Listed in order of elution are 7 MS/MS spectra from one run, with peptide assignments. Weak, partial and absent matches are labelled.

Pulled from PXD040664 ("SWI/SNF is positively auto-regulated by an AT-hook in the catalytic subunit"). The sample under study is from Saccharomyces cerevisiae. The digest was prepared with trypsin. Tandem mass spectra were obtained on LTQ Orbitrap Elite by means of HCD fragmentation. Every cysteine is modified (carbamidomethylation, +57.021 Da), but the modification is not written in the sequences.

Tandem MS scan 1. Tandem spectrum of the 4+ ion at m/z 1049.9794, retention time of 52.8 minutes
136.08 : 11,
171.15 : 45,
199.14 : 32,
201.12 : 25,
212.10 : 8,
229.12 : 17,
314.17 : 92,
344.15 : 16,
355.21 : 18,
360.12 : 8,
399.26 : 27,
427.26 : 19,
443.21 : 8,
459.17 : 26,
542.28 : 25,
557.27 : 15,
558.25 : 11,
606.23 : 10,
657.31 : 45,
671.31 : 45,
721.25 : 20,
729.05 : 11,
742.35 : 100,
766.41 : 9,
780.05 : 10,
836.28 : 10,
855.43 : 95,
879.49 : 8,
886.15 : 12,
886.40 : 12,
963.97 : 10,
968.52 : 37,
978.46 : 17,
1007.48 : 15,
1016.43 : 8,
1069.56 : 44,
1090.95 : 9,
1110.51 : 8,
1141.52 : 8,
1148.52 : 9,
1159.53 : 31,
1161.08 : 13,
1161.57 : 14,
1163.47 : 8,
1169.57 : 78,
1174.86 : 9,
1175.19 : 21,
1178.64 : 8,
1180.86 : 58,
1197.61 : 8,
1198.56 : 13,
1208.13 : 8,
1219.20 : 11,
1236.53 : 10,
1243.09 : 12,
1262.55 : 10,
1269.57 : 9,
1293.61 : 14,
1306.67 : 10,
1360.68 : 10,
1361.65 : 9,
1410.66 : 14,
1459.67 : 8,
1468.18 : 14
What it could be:
* VVDIDDPDMM[Dioxidation]VDSFTM[Oxidation]PNISHSNIDYQTLLANSDHAK: 0.45
* VVDIDDPDM[Dioxidation]MVDSFTM[Oxidation]PNISHSNIDYQTLLANSDHAK: 0.40
The peaks do not settle the modification site.
Species: Saccharomyces cerevisiae
Assigned peaks for the first candidate: imm Y 136.08 | a2 171.15 | b2 199.14 | y2-NH3 201.12 | internal PN 212.10 | internal DI 229.12 | b3 314.17 | internal DID 344.15 | y3 355.21 | a4 399.26 | b4 427.26 | internal VDID 443.21 | internal DIDD 459.17 | b5 542.28 | y5 557.27 | internal PDMM[Dioxidation]V 606.23 | b6 657.31 | y6 671.31 | internal PDMM[Dioxidation]VD 721.25 | y7 742.35 | y21 3+ 780.05 | y8 855.43 | y17 2+ 963.97 | y9 968.52 | y18 2+ 1007.48 | y10 1069.56 | b10 1163.47 | y21 2+ 1169.57 | y31 3+ 1180.86 | y32 3+ 1219.20 | y22 2+ 1243.09 | y23 2+ 1293.61 | y12 1360.68 | y25 2+ 1410.66 | y26-NH3 2+ 1459.67 | y26 2+ 1468.18

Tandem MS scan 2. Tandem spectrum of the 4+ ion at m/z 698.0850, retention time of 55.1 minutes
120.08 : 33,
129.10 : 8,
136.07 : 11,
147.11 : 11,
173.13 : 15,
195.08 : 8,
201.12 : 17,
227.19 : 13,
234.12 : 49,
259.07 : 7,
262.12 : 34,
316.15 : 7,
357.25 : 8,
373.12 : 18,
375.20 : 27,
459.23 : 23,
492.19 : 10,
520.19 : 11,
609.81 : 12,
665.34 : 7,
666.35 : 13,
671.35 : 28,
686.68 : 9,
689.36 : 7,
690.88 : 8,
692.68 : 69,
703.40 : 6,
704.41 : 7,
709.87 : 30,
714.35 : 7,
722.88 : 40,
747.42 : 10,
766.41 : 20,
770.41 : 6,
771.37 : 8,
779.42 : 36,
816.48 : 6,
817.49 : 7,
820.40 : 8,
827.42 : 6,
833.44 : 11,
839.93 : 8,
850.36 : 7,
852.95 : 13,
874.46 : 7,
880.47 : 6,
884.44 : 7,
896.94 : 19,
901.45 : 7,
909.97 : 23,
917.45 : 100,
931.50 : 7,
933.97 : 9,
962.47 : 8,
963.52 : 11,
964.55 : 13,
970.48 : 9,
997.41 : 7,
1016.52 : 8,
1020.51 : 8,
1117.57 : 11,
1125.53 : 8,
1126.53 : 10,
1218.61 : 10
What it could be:
* NFISSN[Deamidated]DAFNM[Oxidation]LSLTTVPCDRIEK: 0.65
* NFISSNDAFNM[Oxidation]LSLTTVPCDRIEK isolated at M+1: 0.25
A deamidated peptide is hard to tell from a heavier isotope of the unmodified one.
Species: Saccharomyces cerevisiae
Assigned peaks for the first candidate: imm F 120.08 | y1-H2O 129.10 | y1 147.11 | internal IS-CO 173.13 | internal IS 201.12 | a2 234.12 | b2 262.12 | internal PCD 373.12 | b3 375.20 | y7 2+ 459.23 | y10 2+ 609.81 | y11 2+ 666.35 | y12 2+ 709.87 | y13 2+ 766.41 | y6 820.40 | y14 2+ 839.93 | b8 850.36 | y15 2+ 896.94 | y7 917.45 | y16 2+ 970.48 | y8 1016.52 | y9 1117.57 | y10 1218.61

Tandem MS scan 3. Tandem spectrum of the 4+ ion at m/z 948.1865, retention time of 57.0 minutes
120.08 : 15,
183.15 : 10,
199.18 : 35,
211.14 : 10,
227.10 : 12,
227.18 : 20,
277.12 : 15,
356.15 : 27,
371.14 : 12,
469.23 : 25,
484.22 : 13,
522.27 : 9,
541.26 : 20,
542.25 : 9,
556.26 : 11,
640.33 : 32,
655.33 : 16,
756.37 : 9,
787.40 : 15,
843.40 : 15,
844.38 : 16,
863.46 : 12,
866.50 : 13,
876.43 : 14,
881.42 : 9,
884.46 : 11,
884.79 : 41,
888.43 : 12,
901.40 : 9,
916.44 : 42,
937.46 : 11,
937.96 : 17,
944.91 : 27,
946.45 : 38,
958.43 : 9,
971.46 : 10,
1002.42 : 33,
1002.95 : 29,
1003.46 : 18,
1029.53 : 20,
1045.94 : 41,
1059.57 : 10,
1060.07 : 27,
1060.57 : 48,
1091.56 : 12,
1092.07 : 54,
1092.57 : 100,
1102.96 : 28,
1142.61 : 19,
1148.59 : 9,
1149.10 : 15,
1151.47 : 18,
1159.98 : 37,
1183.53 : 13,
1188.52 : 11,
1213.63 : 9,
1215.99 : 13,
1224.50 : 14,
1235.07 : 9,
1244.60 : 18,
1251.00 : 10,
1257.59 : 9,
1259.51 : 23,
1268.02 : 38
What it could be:
* ILPLSNEVFEISENNSDSNSNNN[Deamidated]GNKDSSFNFNK: 0.65
* ILPLSNEVFEISENNSDSNSN[Deamidated]NNGNKDSSFNFNK: 0.15
* ILPLSNEVFEISENNSDSNSNN[Deamidated]NGNKDSSFNFNK: 0.10
* ILPLSNEVFEISENNSDSN[Deamidated]SNNNGNKDSSFNFNK: 0.05
The peaks do not settle the modification site.
Species: Saccharomyces cerevisiae
Assigned peaks for the first candidate: imm F 120.08 | a2 199.18 | b2 227.18 | y4 522.27 | internal PLSNE 541.26 | internal PLSNEV 640.33 | y6 756.37 | y7 843.40 | b8 866.50 | y16 2+ 901.40 | y17 2+ 944.91 | y8 958.43 | y18 2+ 1002.42 | y19 2+ 1045.94 | y20 2+ 1102.96 | b10 1142.61 | y21-NH3 2+ 1151.47 | y21 2+ 1159.98 | y10-NH3 1183.53 | y32 3+ 1188.52 | y22-NH3 2+ 1215.99 | y22 2+ 1224.50 | y11 1257.59 | y23-NH3 2+ 1259.51 | y23 2+ 1268.02

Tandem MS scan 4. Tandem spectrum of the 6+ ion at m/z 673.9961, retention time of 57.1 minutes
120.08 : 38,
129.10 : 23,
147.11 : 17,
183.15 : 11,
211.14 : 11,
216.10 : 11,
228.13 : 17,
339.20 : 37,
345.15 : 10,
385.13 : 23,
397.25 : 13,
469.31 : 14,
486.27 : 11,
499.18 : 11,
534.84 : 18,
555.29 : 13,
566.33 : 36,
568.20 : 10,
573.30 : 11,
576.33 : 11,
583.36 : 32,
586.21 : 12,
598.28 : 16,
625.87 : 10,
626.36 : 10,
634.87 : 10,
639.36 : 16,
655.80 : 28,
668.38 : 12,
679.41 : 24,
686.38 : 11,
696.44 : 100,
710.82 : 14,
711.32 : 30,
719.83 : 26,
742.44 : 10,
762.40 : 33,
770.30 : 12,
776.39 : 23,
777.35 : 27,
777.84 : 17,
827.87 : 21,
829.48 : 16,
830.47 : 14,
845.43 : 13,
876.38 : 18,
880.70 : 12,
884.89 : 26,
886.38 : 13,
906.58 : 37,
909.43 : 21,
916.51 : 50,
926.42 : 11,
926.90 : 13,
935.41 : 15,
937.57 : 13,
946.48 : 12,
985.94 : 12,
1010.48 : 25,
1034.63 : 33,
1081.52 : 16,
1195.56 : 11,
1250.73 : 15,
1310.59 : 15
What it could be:
* KLNLNLPLQFSLPNGDNSTTTNTDQN[Deamidated]NATM[Oxidation]GEETAKK isolated at M+2: 0.90
Mods: deamidation on N26 and oxidation on M30; Chemical formula: C168H274N48O65S; Cleavages seen: 20 of 36; Species: Saccharomyces cerevisiae; Order not fixed by the main ion series: K1-L4, F10-S11, L12-T19, T23-D24, G31-E32, E33-K36
Assigned peaks: imm F 120.08 | y1-H2O 129.10 | y1 147.11 | internal LP-CO 183.15 | internal LP 211.14 | internal TN 216.10 | internal LN 228.13 | b3-NH3 339.20 | b7 2+ 397.25 | b4 469.31 | internal PLQF 486.27 | b5-NH3 566.33 | internal PLQFS 573.30 | y5 576.33 | b5 583.36 | y11 2+ 598.28 | b11-H2O 2+ 625.87 | b11-NH3 2+ 626.36 | b11 2+ 634.87 | y12 2+ 655.80 | b6-NH3 679.41 | internal PLQFSL 686.38 | b6 696.44 | y13-H2O 2+ 710.82 | y13-NH3 2+ 711.32 | y13 2+ 719.83 | y7 762.40 | y15 2+ 827.87 | y8-CH4SO 845.43 | y16-NH3 2+ 876.38 | y16 2+ 884.89 | b8 906.58 | y8 909.43 | y17-NH3 2+ 926.90 | y17 2+ 935.41 | y9-CH4SO 946.48 | y18 2+ 985.94 | y9 1010.48 | b9 1034.63 | y10 1081.52 | y11 1195.56 | b11-H2O 1250.73 | y12 1310.59

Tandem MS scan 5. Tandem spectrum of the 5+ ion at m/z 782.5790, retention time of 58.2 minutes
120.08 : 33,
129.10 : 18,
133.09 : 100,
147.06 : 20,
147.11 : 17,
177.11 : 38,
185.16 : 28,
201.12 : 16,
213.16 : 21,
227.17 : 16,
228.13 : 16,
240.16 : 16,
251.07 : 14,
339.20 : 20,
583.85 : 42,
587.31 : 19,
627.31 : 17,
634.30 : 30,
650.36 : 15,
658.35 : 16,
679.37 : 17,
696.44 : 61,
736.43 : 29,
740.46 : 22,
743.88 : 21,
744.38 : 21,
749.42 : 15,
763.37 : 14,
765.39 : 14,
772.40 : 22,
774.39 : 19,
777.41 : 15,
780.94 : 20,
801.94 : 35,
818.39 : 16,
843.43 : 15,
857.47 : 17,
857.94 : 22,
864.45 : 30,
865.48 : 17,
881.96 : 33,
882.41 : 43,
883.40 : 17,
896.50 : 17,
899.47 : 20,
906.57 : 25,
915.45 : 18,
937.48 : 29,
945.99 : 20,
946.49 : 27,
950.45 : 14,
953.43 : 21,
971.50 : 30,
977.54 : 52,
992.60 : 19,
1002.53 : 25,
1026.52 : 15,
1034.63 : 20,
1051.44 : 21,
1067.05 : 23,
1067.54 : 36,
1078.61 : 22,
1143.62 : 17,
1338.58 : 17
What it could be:
* KLNLNLPLQFSLPN[Deamidated]GDNSTTTNTDQNNATM[Oxidation]GEETAK: 0.20
* KLNLNLPLQFSLPNGDNSTTTNTDQNNATM[Oxidation]GEETAK isolated at M+1: 0.20
* KLNLNLPLQFSLPNGDNSTTTNTDQNN[Deamidated]ATM[Oxidation]GEETAK: 0.05
A deamidated peptide is hard to tell from a heavier isotope of the unmodified one.
Assigned peaks for the first candidate: imm F 120.08 | y1-H2O 129.10 | y1 147.11 | y2-NH3 201.12 | b3-NH3 339.20 | y6 634.30 | b6 696.44 | y8-CH4SO 818.39 | b8 906.57 | y9 953.43 | b9 1034.63

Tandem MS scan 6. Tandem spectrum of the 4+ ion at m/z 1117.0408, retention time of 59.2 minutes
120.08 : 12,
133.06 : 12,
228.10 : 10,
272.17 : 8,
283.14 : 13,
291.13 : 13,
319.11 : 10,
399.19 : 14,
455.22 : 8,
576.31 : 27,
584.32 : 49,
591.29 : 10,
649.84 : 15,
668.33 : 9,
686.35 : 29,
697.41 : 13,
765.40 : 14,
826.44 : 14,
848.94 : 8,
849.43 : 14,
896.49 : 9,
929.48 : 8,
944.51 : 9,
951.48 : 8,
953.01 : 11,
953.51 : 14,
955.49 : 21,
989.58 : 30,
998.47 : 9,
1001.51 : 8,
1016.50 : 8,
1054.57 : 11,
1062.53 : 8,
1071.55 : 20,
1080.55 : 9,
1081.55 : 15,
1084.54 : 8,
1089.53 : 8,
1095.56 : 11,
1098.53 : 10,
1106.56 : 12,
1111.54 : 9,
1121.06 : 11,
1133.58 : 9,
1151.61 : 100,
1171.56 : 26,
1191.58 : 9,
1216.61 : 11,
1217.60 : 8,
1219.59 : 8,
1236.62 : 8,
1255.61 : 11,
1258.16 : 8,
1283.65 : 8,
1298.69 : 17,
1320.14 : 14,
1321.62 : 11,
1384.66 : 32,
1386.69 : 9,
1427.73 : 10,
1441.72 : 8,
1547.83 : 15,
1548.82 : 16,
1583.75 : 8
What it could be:
* LM[Oxidation]ELKFPSQDEIPDDRFYTPAEEPTAEFPVEELPNTPR isolated at M+1: 0.90
Mods: oxidation on M2; Chemical formula: C200H299N47O67S; Cleavages seen: 14 of 37; Species: Saccharomyces cerevisiae; Order not fixed by the main ion series: L1-Y18, P20-A21, P24-A26, P34-T36, P37-R38
Assigned peaks: imm F 120.08 | y2 272.17 | internal TPAE 399.19 | internal DEIP 455.22 | y10 2+ 576.31 | y5 584.32 | y11 2+ 649.84 | y6 697.41 | y7 826.44 | y15 2+ 848.94 | b8-H2O 944.51 | y8 955.49 | y9 1054.57 | b18 2+ 1121.06 | y10 1151.61 | b19 2+ 1171.56 | b21 2+ 1255.61 | y11 1298.69 | b22 2+ 1320.14 | b23 2+ 1384.66 | y12 1427.73 | b27 2+ 1583.75

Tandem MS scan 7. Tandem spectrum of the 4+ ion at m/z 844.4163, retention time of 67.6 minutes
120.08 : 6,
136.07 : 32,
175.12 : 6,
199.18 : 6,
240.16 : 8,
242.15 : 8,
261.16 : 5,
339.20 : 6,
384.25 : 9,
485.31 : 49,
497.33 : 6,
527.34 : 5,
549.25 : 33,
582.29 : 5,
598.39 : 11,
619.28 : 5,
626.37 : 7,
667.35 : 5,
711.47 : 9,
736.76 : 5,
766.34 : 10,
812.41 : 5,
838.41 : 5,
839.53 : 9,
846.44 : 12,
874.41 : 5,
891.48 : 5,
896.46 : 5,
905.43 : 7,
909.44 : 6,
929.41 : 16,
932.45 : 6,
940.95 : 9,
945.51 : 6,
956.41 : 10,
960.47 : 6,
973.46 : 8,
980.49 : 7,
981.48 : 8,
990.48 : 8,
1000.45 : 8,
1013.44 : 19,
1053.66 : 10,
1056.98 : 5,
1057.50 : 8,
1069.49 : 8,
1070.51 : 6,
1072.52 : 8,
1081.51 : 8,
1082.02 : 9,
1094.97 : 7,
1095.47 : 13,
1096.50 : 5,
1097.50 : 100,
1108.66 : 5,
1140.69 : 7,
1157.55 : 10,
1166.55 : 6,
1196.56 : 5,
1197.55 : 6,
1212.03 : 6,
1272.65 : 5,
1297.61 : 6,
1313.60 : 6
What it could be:
* LLNDECTESTREN[Deamidated]ALYDYYALQLLPLQK: 0.45
* LLN[Deamidated]DECTESTRENALYDYYALQLLPLQK: 0.35
The peaks do not settle the modification site.
Assigned peaks for the first candidate: imm Y 136.07 | a2 199.18 | internal PLQ 339.20 | y4 485.31 | y5 598.39 | y6 711.47 | y7 839.53 | b15 2+ 874.41 | b17 2+ 1013.44 | b18 2+ 1094.97 | b18 2+ iso1 1095.47 | b20 2+ 1212.03